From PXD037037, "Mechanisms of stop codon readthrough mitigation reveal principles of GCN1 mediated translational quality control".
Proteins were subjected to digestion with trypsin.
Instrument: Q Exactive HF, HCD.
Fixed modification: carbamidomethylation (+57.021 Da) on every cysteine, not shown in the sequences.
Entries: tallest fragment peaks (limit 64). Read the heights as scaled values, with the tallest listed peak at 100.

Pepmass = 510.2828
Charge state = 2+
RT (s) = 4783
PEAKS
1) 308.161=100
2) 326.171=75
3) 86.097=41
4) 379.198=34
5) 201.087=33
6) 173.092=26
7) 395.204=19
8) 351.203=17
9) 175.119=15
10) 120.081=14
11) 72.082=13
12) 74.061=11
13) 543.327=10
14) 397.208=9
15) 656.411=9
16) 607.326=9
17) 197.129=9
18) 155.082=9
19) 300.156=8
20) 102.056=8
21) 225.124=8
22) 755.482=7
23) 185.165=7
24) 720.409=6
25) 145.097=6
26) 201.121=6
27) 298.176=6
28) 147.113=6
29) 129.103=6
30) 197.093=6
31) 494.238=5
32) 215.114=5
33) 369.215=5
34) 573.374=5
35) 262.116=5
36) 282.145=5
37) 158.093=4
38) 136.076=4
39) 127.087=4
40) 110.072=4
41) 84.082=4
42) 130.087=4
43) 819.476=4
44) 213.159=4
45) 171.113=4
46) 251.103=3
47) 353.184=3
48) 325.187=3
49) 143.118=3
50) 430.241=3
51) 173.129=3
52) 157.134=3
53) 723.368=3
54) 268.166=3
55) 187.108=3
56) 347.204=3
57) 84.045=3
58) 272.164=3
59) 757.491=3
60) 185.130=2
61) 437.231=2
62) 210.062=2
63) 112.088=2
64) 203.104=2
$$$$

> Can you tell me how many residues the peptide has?
Residues: 9.

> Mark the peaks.
86.097 (imm(L/I)) | 201.087 (b2) | 173.092 (a2) | 175.119 (y1) | 72.082 (imm(V)) | 74.061 (imm(T)) | 543.327 (y5-CH4SO) | 656.411 (y6-CH4SO) | 607.326 (y5) | 300.156 (b3) | 102.056 (imm(E)) | 755.482 (y7-CH4SO) | 720.409 (y6) | 494.238 (y4) | 282.145 (b3-H2O) | 158.093 (y1-NH3) | 819.476 (y7) | 430.241 (y4-CH4SO) | 347.204 (y3) | 84.045 (imm(E-H2O)) | 272.164 (a3) | 112.088 (imm(R-NH3))

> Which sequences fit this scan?
AEVIIM[Oxidation]ATR
Posterior probability: 99%

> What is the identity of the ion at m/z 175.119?
Assignment for m/z 175.119: y1, i.e. the last residue (R), charge 1+.

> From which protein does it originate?
Small ribosomal subunit protein uS3 (rps-3, P48152, Caenorhabditis elegans), residues 48 to 56.